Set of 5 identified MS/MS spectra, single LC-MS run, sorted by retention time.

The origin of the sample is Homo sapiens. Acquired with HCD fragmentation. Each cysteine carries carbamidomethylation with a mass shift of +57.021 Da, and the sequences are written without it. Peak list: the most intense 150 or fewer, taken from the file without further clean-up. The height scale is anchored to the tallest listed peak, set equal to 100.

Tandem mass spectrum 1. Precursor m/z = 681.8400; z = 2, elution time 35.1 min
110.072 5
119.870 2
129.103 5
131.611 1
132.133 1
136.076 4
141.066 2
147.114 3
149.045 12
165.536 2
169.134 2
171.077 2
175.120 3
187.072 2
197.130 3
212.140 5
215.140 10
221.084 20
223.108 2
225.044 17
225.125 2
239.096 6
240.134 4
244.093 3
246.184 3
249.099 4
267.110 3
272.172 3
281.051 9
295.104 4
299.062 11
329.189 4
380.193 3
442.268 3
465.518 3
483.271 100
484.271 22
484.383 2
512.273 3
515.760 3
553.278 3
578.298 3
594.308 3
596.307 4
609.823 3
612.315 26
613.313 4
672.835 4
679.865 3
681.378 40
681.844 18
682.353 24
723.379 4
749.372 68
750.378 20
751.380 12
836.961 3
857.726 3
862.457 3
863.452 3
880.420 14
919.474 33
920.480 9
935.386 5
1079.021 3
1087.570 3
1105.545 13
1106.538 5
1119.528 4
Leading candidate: GSLGEGIHEPGGPR
Reliability: 0.99
Calculated monoisotopic mass: 1361.6688 Da; Protein match: Prosaposin receptor GPR37 (GPR37, O15354)
Identified fragments: immonium H at 110.07 | y1 at 175.12 | internal-GE at 187.07 | b3-18 at 240.13 | internal-GEG at 244.09 | internal-HE-18 at 249.10 | internal-HE at 267.11 | y2 at 272.17 | y3 at 329.19 | internal-IHE at 380.19 | y5 at 483.27 | y5 isotope at 484.27 | y10-18^2+ at 515.76 | y11^2+ at 553.28 | y6-18 at 594.31 | b7-18 at 596.31 | y12^2+ at 609.82 | y6 at 612.32 | y6 isotope at 613.31 | parent-18^2+ at 672.84 | parent^2+ at 681.84 | y7 at 749.37 | y7 isotope at 750.38 | y7 2nd isotope at 751.38 | y8 at 862.46 | b9 at 880.42 | y9 at 919.47 | y9 isotope at 920.48 | y11 at 1105.55

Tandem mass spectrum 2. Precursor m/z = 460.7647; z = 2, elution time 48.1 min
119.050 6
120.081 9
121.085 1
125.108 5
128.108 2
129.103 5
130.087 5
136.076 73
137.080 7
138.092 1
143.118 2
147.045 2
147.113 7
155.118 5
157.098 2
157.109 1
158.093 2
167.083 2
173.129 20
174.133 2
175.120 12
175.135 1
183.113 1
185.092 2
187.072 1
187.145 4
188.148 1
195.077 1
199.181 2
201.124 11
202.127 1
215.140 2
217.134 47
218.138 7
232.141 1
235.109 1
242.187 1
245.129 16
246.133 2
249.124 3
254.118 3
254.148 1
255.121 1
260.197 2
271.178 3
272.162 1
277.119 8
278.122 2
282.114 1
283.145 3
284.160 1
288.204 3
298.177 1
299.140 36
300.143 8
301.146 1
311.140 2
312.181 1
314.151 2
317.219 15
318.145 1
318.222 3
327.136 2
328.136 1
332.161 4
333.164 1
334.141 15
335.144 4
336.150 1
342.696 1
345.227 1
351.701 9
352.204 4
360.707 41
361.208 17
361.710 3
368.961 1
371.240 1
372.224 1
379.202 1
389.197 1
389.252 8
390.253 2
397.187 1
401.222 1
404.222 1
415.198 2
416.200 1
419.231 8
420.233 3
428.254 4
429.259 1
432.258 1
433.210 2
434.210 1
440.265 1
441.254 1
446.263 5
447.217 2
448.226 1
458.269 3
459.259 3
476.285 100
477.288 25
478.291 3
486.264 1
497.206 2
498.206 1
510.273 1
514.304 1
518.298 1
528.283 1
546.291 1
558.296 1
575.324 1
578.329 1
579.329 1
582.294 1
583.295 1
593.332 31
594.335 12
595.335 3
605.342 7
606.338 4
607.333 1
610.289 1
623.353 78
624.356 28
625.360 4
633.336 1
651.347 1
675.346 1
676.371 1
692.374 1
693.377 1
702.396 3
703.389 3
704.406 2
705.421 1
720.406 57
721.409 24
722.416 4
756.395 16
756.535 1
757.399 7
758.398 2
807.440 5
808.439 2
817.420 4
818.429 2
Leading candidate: LSPFSTIR
Reliability: 0.99
Calculated monoisotopic mass: 919.5127 Da; Protein match: Prosaposin receptor GPR37 (GPR37, O15354)
Identified fragments: immonium F at 120.08 | immonium F isotope at 121.09 | internal-SP-28 at 157.10 | y1-18 at 157.11 | y1-17 at 158.09 | internal-SP-18 at 167.08 | a2 at 173.13 | a2 isotope at 174.13 | y1 at 175.12 | a2 2nd isotope at 175.14 | b2-18 at 183.11 | internal-SP at 185.09 | internal-TI-28 at 187.15 | internal-TI-28 isotope at 188.15 | b2 at 201.12 | b2 isotope at 202.13 | internal-TI at 215.14 | internal-PF-28 at 217.13 | internal-PF-28 isotope at 218.14 | internal-FS at 235.11 | internal-PF at 245.13 | internal-PF isotope at 246.13 | y2-17 at 271.18 | y2 at 288.20 | b3 at 298.18 | y5^2+ at 312.18 | internal-SPF-18 at 314.15 | internal-SPF at 332.16 | internal-SPF isotope at 333.16 | y6-18^2+ at 351.70 | y6-18^2+ isotope at 352.20 | y6^2+ at 360.71 | y6^2+ isotope at 361.21 | y6^2+ 2nd isotope at 361.71 | y3-18 at 371.24 | y3-17 at 372.22 | y3 at 389.25 | y3 isotope at 390.25 | y7^2+ at 404.22 | internal-PFST at 433.21 | internal-PFST isotope at 434.21 | y4-18 at 458.27 | y4 at 476.29 | y4 isotope at 477.29 | y4 2nd isotope at 478.29 | internal-PFSTI at 546.29 | y5-18 at 605.34 | y5 at 623.35 | y5 isotope at 624.36 | y5 2nd isotope at 625.36 | y6-18 at 702.40 | y6 at 720.41 | y6 isotope at 721.41 | y6 2nd isotope at 722.42 | y7 at 807.44 | y7 isotope at 808.44

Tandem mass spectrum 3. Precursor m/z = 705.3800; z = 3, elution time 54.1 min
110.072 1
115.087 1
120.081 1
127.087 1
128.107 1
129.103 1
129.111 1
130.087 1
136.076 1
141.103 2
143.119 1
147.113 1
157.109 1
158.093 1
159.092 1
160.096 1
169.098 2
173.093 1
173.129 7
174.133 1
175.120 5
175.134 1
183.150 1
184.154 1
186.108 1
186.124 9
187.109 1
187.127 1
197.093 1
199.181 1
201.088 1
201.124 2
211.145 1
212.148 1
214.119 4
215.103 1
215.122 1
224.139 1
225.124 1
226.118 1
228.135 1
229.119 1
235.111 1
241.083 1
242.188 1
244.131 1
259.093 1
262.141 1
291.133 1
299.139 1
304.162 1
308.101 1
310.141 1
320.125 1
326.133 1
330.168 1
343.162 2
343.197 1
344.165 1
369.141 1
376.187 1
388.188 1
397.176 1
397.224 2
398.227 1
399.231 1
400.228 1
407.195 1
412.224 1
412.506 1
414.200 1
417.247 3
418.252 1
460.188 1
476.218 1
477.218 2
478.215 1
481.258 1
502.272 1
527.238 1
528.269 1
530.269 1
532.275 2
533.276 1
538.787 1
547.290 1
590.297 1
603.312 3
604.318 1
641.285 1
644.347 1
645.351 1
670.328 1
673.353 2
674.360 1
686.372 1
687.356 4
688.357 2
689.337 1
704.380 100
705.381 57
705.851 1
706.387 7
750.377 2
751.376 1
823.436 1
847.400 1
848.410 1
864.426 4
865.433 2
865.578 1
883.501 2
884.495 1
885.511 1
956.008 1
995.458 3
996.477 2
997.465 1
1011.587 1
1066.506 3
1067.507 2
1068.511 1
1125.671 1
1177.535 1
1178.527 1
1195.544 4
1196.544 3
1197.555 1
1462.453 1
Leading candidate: (ac)-VVPVIRNVEAMNFADIER
Reliability: 0.99
Calculated monoisotopic mass: 2113.0990 Da; Protein match: Dihydrolipoyllysine-residue succinyltransferase component of 2-oxoglutarate dehydrogenase complex, mitochondrial (DLST, P36957)
Identified fragments: immonium F at 120.08 | y1-18 at 157.11 | y1-17 at 158.09 | y1 at 175.12 | y2 at 304.16 | internal-NVE at 343.16 | internal-NVE isotope at 344.17 | internal-NVEA at 414.20 | y3 at 417.25 | y3 isotope at 418.25 | y4 at 532.28 | y4 isotope at 533.28 | y5 at 603.31 | y5 isotope at 604.32 | parent^3+ at 705.38 | y6 at 750.38 | y6 isotope at 751.38 | y7-17 at 847.40 | y7-17 isotope at 848.41 | y7 at 864.43 | y7 isotope at 865.43 | y8 at 995.46 | y9 at 1066.51 | y9 isotope at 1067.51 | y9 2nd isotope at 1068.51 | y10-18 at 1177.54 | y10 at 1195.54 | y10 isotope at 1196.54 | y10 2nd isotope at 1197.56

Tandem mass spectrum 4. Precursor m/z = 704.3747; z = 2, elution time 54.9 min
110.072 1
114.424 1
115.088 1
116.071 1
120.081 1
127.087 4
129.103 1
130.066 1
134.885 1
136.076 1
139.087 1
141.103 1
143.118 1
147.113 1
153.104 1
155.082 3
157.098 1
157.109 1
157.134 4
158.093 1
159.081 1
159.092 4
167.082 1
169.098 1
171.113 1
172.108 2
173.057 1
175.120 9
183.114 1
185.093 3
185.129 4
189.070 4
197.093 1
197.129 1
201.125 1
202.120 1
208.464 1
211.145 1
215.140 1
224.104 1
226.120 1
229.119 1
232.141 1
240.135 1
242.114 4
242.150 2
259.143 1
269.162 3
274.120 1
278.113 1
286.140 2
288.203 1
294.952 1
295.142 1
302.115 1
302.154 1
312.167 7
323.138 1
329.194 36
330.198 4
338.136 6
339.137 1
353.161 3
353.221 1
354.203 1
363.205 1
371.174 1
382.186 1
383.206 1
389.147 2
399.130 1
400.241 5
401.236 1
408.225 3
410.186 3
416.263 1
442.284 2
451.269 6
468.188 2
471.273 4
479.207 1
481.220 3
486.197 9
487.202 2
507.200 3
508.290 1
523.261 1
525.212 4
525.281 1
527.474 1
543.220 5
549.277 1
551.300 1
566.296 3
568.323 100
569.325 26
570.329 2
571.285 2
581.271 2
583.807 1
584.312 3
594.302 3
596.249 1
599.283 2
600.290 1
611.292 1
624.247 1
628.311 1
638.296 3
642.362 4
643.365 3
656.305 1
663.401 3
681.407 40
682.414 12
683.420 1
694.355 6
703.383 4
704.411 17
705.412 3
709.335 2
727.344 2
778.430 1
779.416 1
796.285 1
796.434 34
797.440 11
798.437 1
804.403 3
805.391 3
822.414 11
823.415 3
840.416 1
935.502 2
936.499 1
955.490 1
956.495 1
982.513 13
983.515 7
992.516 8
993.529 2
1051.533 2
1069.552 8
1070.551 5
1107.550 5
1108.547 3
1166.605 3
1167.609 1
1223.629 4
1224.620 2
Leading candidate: LAGPSWDLPAAPGR
Reliability: 0.99
Calculated monoisotopic mass: 1406.7306 Da; Protein match: Prosaposin receptor GPR37 (GPR37, O15354)
Identified fragments: internal-GP-28 at 127.09 | internal-PA-28 at 141.10 | internal-GP at 155.08 | internal-PS-28 at 157.10 | y1-18 at 157.11 | a2 at 157.13 | y1-17 at 158.09 | immonium W at 159.09 | internal-PS-18 at 167.08 | internal-PA at 169.10 | y1 at 175.12 | internal-PS at 185.09 | b2 at 185.13 | internal-DL-28 at 201.13 | internal-LP at 211.15 | internal-GPS-18 at 224.10 | internal-AGP at 226.12 | internal-DL at 229.12 | y2 at 232.14 | internal-PAA at 240.14 | internal-GPS at 242.11 | b3 at 242.15 | internal-SW at 274.12 | internal-WD at 302.12 | y3-17 at 312.17 | y3 at 329.19 | y3 isotope at 330.20 | internal-PSW-18 at 353.16 | internal-LPAA at 353.22 | internal-PSW at 371.17 | y4-17 at 383.21 | internal-SWD at 389.15 | b5-18 at 408.23 | y5 at 471.27 | internal-PSWD at 486.20 | internal-PSWD isotope at 487.20 | y6-17 at 551.30 | y6 at 568.32 | y6 isotope at 569.33 | y6 2nd isotope at 570.33 | y11^2+ at 583.81 | b6-18 at 594.30 | internal-PSWDL at 599.28 | internal-PSWDL isotope at 600.29 | y7 at 681.41 | y7 isotope at 682.41 | y7 2nd isotope at 683.42 | b7-18 at 709.34 | b7 at 727.34 | y8-18 at 778.43 | y8 at 796.43 | y8 isotope at 797.44 | y8 2nd isotope at 798.44 | b8-18 at 822.41 | b8-18 isotope at 823.42 | y9 at 982.51 | y9 isotope at 983.52 | y10-18 at 1051.53 | y10 at 1069.55 | y10 isotope at 1070.55 | y11 at 1166.61 | y11 isotope at 1167.61 | y12 at 1223.63

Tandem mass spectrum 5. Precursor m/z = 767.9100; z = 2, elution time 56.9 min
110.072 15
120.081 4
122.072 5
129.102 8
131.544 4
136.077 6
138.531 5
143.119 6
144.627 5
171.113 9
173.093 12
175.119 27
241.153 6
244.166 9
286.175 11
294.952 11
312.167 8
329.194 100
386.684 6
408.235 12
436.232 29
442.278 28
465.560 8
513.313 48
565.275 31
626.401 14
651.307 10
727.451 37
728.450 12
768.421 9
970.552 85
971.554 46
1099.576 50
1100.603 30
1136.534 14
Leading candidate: GLAGHEGWTIALPGR
Reliability: 0.99
Calculated monoisotopic mass: 1533.8052 Da; Protein match: Prosaposin receptor GPR37 (GPR37, O15354)
Identified fragments: immonium H at 110.07 | a2 at 143.12 | b2 at 171.11 | y1 at 175.12 | internal-TIA at 286.18 | y3-17 at 312.17 | y3 at 329.19 | a5 at 408.24 | b5 at 436.23 | y4 at 442.28 | y5 at 513.31 | b6 at 565.28 | y6 at 626.40 | y7 at 727.45 | y7 isotope at 728.45 | y9 at 970.55 | y9 isotope at 971.55